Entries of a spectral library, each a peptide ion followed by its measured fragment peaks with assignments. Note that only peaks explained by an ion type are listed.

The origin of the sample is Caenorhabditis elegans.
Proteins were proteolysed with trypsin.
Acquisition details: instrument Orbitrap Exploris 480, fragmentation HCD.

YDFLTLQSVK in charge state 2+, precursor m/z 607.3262
1. (120.080 | 85) imm F
2. (129.101 | 22) y1-H2O
3. (130.086 | 16) y1-NH3
4. (136.075 | 100) imm Y
5. (147.112 | 20) y1
6. (215.139 | 17) int LT
7. (233.163 | 22) int FL-CO
8. (251.101 | 36) a2
9. (261.159 | 13) int FL
10. (279.096 | 51) b2
11. (333.211 | 14) y3
12. (426.165 | 28) b3
13. (461.272 | 12) y4
14. (574.349 | 25) y5
15. (598.321 | 12) precursor-H2O++
16. (675.402 | 64) y6
17. (788.487 | 41) y7
18. (935.559 | 34) y8
19. (1050.579 | 26) y9
Confidence in the match: almost certain

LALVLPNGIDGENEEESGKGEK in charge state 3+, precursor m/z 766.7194
1. (129.102 | 20) y1-H2O
2. (147.112 | 12) y1
3. (157.133 | 27) a2
4. (185.128 | 54) b2
5. (185.164 | 24) int LV-CO
6. (212.101 | 6) int PN
7. (213.159 | 21) int LV
8. (269.124 | 10) int PNG
9. (284.196 | 27) int ALV
10. (298.211 | 82) b3
11. (326.242 | 9) int LVL
12. (333.174 | 14) y3
13. (369.285 | 22) a4
14. (382.207 | 9) int LPNG
15. (397.279 | 46) b4
16. (497.234 | 19) int PNGID
17. (605.323 | 12) y6
18. (789.343 | 11) y15++
19. (846.377 | 10) y16++
20. (863.402 | 7) y8
21. (885.907 | 12) y17-H2O++
22. (886.381 | 42) y17-NH3++
23. (894.898 | 100) y17++
24. (942.929 | 15) y18-NH3++
25. (951.431 | 39) y18++
26. (951.931 | 60) y18++ M+1
27. (1000.985 | 7) y19++
28. (1292.558 | 22) y12
29. (1407.588 | 14) y13
30. (1577.700 | 9) y15
Confidence in the match: almost certain

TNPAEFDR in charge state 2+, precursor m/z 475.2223
1. (120.080 | 12) imm F
2. (141.102 | 10) int PA-CO
3. (158.091 | 2) y1-NH3
4. (169.096 | 10) int PA
5. (175.118 | 24) y1
6. (188.102 | 7) a2
7. (198.086 | 3) b2-H2O
8. (199.070 | 11) b2-NH3
9. (201.086 | 2) int AE
10. (216.097 | 30) b2
11. (290.145 | 3) y2
12. (296.122 | 2) b3-NH3
13. (298.138 | 5) int PAE
14. (367.159 | 2) b4-NH3
15. (367.675 | 64) y6++
16. (437.211 | 13) y3
17. (466.711 | 2) precursor-NH3++
18. (548.247 | 3) y4-H2O
19. (560.234 | 2) int PAEFD
20. (566.254 | 23) y4
21. (637.290 | 32) y5
22. (716.333 | 2) y6-H2O
23. (717.318 | 4) y6-NH3
24. (734.342 | 100) y6
Confidence in the match: almost certain